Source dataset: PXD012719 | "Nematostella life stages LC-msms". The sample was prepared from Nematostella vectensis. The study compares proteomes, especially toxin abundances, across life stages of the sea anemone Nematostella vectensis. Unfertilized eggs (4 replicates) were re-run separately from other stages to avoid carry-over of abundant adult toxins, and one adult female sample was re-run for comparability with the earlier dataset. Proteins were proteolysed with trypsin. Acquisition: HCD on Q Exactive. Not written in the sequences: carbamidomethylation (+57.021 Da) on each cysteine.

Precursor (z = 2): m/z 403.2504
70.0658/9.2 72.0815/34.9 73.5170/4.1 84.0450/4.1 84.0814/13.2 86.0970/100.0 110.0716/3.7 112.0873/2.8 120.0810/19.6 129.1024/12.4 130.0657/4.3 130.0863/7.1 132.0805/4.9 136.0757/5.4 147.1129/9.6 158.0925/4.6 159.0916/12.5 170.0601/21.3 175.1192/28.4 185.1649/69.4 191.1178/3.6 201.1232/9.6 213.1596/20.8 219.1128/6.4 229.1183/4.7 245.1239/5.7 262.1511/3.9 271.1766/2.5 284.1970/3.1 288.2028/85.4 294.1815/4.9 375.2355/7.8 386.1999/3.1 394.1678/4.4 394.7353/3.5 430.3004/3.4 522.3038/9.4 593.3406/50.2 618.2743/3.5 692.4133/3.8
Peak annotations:
  86.0970 Imm-L/I
  185.1649 a2
  593.3406 y5
  72.0815 Imm-V
  175.1192 y1
  213.1596 b2
  120.0810 Imm-F
  201.1232 int. IS
  522.3038 y4
  375.2355 y3
  219.1128 int. AF
  245.1239 y2-NH3
  158.0925 y1-NH3
  262.1511 y2
  692.4133 y6
  191.1178 int. AF-CO
  394.7353 precursor-NH3^2
  284.1970 b3
  112.0873 Imm-R-NH3
Candidate: LVAFISR
Match confidence: confident
Modifications: none | Chemical formula: C38H64N10O9 | Theoretical neutral mass: 804.4858 Da | Matched intensity: 63% | Bond coverage: 6 of 6 | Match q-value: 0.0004 | Source protein: Fumarylacetoacetase-like C-terminal domain-containing protein (NEMVEDRAFT_v1g245160, A7SGM7) | Protein positions: 231-237 | Species: Nematostella vectensis | Precursor neutral mass: 804.486 Da | Stretches of unproven order: none